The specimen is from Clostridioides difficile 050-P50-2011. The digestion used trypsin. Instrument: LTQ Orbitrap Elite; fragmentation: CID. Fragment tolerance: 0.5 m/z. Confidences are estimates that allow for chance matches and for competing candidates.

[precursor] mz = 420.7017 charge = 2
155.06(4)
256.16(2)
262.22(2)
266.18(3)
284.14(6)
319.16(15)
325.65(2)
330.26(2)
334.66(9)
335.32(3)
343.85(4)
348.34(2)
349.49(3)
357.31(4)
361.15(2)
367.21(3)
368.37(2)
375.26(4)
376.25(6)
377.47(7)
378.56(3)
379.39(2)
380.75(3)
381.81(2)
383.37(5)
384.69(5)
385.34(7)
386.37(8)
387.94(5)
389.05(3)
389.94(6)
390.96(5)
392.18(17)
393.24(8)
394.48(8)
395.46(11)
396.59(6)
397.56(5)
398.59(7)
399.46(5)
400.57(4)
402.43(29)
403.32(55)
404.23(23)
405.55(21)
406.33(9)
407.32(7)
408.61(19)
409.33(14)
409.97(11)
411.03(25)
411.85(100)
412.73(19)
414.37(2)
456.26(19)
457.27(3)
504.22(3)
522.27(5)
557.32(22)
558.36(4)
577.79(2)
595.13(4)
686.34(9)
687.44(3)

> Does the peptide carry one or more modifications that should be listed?
Negative.

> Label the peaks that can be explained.
mz,ion
262.22,y(2)+ +SR
319.16,y(3)+ +G
456.26,y(4)+ +H
557.32,y(5)+ +T
686.34,y(6)+ +E
392.18,y(7)++ +P
155.06,b(2)+ +GP
284.14,b(3)+ +E
385.34,b(4)+ +T
522.27,b(5)+ +H
334.66,y(6)-H2O++
266.18,b(3)-H2O+
367.21,b(4)-H2O+
504.22,b(5)-H2O+
256.16,a(3)+
411.85,precursor-H2O++
457.27,y(4)+ M+1
558.36,y(5)+ M+1
687.44,y(6)+ M+1

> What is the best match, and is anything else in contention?
GPETHGSR
Chance of being right: 99%
Next best: nothing close